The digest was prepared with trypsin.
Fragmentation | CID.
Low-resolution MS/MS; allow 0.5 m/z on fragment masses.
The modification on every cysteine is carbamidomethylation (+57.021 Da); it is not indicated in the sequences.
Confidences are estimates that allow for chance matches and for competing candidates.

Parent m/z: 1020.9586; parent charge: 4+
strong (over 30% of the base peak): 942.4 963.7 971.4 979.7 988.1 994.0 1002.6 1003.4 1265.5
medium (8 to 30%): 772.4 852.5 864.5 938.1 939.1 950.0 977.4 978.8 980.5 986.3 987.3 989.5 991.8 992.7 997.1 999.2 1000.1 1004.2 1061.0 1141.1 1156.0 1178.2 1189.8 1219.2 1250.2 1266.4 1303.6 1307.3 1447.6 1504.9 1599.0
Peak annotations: y6 at 772.4 | y8 +GL at 942.4 | y11 +DDM at 1303.6 | b9 at 1002.6 | b26++ at 1504.9 | b28++ +MG at 1599.0
Sequences that fit:
1) MTELLNQGDTGEFFTSYDEVHESFDDMGLQENLLR [60%]